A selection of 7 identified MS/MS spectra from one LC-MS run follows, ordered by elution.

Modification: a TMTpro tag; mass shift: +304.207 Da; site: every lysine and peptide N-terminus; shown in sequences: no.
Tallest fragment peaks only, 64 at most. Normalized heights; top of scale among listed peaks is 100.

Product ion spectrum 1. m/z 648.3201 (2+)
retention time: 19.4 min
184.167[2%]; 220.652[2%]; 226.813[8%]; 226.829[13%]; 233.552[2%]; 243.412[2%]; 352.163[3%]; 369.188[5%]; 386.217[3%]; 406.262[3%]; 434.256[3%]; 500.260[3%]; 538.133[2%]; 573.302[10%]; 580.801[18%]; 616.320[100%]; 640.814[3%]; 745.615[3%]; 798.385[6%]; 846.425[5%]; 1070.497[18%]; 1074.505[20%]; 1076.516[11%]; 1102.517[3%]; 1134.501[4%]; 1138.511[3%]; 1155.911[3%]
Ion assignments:
386.217 → y3
500.260 → y4
434.256 → b1
369.188 → y3-NH3
798.385 → y7-CH4SO
846.425 → b5-CH4SO
406.262 → a1
616.320 → precursor-CH4SO++
Sequences that fit:
1. EM(+15.99)NTNPNR: high, 90%
Calculated monoisotopic mass: 1294.6260 Da | Backbone bonds with an ion: 3 of 7 | Order not fixed by the main ion series: M2-T4, P6-R8

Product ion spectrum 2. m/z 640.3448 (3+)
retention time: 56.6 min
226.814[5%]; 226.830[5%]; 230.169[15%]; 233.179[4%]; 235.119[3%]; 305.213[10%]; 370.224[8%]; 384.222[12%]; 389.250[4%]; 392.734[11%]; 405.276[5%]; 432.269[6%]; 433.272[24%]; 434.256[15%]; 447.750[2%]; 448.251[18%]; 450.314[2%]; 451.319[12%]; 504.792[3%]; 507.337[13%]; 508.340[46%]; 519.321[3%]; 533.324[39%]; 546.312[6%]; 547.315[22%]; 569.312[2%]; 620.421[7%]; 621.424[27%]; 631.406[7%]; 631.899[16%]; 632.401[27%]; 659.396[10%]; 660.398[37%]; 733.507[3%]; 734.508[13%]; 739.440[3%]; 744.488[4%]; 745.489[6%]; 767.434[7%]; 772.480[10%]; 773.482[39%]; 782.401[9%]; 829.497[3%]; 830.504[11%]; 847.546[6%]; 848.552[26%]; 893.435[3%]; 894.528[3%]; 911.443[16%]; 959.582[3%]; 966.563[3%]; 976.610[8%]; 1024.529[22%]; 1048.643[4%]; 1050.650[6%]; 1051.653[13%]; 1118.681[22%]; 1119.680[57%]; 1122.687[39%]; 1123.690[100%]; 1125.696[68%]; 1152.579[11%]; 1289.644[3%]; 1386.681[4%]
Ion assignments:
389.250 → y3
782.401 → y6
911.443 → y7
1024.529 → y8
1152.579 → y9
1289.644 → y10
434.256 → b1
533.324 → b2
767.434 → b4
384.222 → b4++
448.251 → b5++
504.792 → b6++
569.312 → b7++
893.435 → y7-H2O
739.440 → a4
305.213 → intact tag
Sequences that fit:
1. EVPHQIETYETLR: very high, 99%
Calculated monoisotopic mass: 1918.0121 Da | Backbone bonds with an ion: 8 of 12 | Order not fixed by the main ion series: T8-E10, T11-R13

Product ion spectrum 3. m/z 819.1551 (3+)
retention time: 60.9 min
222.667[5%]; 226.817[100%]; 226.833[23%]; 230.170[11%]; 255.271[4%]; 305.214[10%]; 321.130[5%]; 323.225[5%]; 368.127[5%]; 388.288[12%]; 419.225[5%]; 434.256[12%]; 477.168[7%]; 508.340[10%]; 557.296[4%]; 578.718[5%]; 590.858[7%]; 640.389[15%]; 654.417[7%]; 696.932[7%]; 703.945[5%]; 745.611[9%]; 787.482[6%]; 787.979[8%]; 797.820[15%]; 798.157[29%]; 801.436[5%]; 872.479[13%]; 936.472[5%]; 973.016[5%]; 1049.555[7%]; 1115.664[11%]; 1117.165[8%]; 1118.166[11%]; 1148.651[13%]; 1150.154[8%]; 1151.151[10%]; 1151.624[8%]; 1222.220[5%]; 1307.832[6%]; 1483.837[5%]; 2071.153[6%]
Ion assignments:
508.340 → y2
1307.832 → y7
654.417 → y7++
703.945 → y8++
434.256 → b1
936.472 → b6
1049.555 → b7
1148.651 → b8
801.436 → b5-CH4SO
872.479 → b6-CH4SO
797.820 → precursor-CH4SO+++
305.214 → intact tag
798.157 → precursor-CH4SO+++ M+1
Sequences that fit:
1. EGM(+15.99)NIAIVGKPNVGK: high, 90%
Calculated monoisotopic mass: 2454.4450 Da | Backbone bonds with an ion: 5 of 14 | Order not fixed by the main ion series: G2-A6, G9-V13, G14-K15

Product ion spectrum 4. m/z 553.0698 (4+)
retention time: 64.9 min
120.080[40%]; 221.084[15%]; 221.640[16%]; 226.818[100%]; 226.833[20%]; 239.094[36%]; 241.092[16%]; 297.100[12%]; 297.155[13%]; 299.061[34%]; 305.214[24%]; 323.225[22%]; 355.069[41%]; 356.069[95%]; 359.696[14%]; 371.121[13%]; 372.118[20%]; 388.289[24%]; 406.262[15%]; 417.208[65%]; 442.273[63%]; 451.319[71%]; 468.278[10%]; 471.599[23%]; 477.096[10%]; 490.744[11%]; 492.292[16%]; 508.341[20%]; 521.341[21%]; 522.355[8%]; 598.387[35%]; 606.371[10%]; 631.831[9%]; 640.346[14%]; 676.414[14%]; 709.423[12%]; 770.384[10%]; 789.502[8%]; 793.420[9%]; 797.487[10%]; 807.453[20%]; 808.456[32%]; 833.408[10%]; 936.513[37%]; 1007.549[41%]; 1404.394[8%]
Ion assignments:
451.319 → y1
598.387 → y2
797.487 → y4
442.273 → b1
221.640 → b1++
359.696 → b3++
833.408 → b4
417.208 → b4++
490.744 → b5++
471.599 → b6+++
709.423 → y3-NH3
120.080 → imm(F)
305.214 → intact tag
Sequences that fit:
1. HFEDFKAQFK: very high, 99%
Calculated monoisotopic mass: 2208.2513 Da | Backbone bonds with an ion: 7 of 9 | Order not fixed by the main ion series: F2-E3, A7-Q8

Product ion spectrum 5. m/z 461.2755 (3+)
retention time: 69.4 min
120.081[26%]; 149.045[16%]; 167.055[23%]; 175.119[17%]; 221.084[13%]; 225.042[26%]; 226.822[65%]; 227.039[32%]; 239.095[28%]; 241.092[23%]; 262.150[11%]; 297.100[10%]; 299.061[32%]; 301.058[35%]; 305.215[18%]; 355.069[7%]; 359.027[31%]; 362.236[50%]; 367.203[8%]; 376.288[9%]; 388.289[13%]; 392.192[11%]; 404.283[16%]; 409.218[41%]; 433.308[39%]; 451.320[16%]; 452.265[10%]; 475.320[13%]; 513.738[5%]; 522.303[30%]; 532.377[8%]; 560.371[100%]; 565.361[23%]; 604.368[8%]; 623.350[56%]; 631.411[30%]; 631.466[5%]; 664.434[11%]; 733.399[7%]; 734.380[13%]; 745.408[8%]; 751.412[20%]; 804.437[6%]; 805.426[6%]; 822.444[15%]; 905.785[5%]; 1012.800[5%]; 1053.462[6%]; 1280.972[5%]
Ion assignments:
175.119 → y1
262.150 → y2
409.218 → y3
522.303 → y4
623.350 → y5
751.412 → y6
822.444 → y7
362.236 → b1
560.371 → b3
631.411 → b4
392.192 → y3-NH3
733.399 → y6-H2O
734.380 → y6-NH3
367.203 → y6-H2O++
804.437 → y7-H2O
805.426 → y7-NH3
433.308 → a2
532.377 → a3
120.081 → imm(F)
305.215 → intact tag
Sequences that fit:
1. GVVAQTLFSR: very high, 99%
Calculated monoisotopic mass: 1380.8050 Da | Backbone bonds with an ion: 8 of 9 | Order not fixed by the main ion series: none

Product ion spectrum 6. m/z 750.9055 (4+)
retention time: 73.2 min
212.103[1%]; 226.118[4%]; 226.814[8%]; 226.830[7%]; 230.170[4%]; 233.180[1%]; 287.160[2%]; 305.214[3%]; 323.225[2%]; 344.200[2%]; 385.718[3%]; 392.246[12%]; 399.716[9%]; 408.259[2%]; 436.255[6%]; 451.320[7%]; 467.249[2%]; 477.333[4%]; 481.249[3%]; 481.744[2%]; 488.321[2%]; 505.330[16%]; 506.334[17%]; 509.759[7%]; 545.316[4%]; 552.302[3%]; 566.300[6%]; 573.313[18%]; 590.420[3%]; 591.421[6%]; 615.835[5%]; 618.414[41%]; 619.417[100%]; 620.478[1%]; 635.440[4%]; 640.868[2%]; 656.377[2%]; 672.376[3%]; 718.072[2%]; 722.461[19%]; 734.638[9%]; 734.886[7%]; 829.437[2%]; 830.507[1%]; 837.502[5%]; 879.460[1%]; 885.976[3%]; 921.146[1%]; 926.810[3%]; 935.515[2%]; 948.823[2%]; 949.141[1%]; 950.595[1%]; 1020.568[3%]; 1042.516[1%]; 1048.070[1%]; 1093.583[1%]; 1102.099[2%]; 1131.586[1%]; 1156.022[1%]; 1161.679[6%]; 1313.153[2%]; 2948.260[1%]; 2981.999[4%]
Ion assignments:
451.320 → y1
635.440 → y3
837.502 → y5
1161.679 → y8
829.437 → y12++
885.976 → y13++
935.515 → y14++
1020.568 → y16++
1102.099 → y17++
436.255 → b1
573.313 → b2
287.160 → b2++
399.716 → b4++
481.249 → b5++
509.759 → b6++
1131.586 → b7
566.300 → b7++
615.835 → b8++
672.376 → b9++
618.414 → y3-NH3
640.868 → y9-H2O++
1093.583 → y17-NH3++
408.259 → a1
545.316 → a2
344.200 → VIM internal
305.214 → intact tag
Sequences that fit:
1. MHPQYGLVIMNNHPNISDAIK: very high, 98%
Calculated monoisotopic mass: 2999.5970 Da | Backbone bonds with an ion: 12 of 20 | Order not fixed by the main ion series: P3-Q4, M10-H13, P14-I16, S17-D18, A19-I20

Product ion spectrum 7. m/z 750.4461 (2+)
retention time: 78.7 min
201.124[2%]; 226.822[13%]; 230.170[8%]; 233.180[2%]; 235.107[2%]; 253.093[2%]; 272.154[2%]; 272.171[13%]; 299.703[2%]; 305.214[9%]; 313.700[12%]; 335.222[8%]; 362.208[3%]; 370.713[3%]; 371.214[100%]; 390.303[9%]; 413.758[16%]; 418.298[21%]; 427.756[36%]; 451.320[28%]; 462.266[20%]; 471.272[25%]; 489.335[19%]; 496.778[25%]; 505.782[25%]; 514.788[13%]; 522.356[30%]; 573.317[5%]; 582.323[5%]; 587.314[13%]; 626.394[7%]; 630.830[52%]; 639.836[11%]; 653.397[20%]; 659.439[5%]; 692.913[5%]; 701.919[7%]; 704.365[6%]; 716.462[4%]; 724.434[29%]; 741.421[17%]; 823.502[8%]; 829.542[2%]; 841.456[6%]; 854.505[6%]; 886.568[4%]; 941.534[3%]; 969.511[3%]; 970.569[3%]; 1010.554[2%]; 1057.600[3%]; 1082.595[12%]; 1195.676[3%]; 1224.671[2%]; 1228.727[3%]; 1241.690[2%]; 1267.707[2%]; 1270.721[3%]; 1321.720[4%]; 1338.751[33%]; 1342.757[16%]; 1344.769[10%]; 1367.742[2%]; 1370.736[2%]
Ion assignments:
272.171 → y2
841.456 → y8
969.511 → y9
1082.595 → y10
418.298 → b1
659.439 → b3
716.462 → b4
829.542 → b5
886.568 → b6
1228.727 → b9
692.913 → b10++
390.303 → a1
305.214 → intact tag
Sequences that fit:
1. ILQGLGLNDRP: high, 90%
Calculated monoisotopic mass: 1498.8792 Da | Backbone bonds with an ion: 8 of 10 | Order not fixed by the main ion series: L7-D9
Probably mixed in: IAHDISSYSFVAMAK (3+), giving y1 451.320, b2 489.335, y2 522.356, b3 626.394, y3 653.397, y4 724.434, b4 741.421, y5 823.502, b5 854.505, b6 941.534, y6 970.569, y7 1057.600

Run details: Sample: Bdellovibrio bacteriovorus HD100. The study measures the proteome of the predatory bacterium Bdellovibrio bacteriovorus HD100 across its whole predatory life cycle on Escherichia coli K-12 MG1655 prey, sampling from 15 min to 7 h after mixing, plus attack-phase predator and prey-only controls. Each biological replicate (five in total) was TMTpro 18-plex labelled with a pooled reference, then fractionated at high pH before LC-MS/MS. Sample conditions: strain: HD100 and K-12 MG1655; material: cell pellet; genotype: wild type; medium: Ca/HEPES buffer. Enzyme: trypsin. What were the spectra measured on? Orbitrap Fusion Lumos.